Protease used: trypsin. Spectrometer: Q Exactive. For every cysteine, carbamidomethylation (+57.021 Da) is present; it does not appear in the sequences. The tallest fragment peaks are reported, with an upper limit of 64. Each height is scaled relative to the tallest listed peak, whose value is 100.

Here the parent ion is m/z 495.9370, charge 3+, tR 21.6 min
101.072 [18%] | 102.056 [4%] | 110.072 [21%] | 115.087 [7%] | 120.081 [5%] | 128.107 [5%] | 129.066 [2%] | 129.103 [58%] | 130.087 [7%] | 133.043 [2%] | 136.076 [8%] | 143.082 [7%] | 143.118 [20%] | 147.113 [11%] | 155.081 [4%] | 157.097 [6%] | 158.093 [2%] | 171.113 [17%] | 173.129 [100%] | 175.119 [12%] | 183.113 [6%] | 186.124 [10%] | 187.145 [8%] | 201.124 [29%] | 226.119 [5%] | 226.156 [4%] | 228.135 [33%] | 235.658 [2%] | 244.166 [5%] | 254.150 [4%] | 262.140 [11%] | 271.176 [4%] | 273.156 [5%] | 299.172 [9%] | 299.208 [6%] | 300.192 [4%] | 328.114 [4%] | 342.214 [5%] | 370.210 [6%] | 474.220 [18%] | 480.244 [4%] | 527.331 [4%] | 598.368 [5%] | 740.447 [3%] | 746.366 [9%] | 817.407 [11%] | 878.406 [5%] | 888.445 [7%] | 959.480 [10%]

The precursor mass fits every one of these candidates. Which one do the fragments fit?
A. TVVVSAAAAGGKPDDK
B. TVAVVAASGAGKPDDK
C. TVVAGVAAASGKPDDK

Select C (TVVAGVAAASGKPDDK). Series b and y, matched ions: 5 for A, 4 for B and 10 for C.

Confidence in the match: near certain
Identified fragments: 101.072 internal-AG-CO; 115.087 internal-AA-CO; 129.066 internal-AG; 129.103 y1-H2O; 130.087 y1-NH3; 143.082 internal-AA; 143.118 internal-VA-CO; 147.113 y1; 157.097 internal-GV; 171.113 internal-VA; 173.129 a2; 183.113 b2-H2O; 186.124 internal-GK; 201.124 b2; 226.156 internal-KP; 228.135 internal-VAG; 262.140 y2; 273.156 internal-SGK; 299.172 internal-AGVA; 300.192 b3; 328.114 internal-PDD; 370.210 internal-SGKP; 474.220 y4; 480.244 y10++; 746.366 y7; 817.407 y8; 888.445 y9; 959.480 y10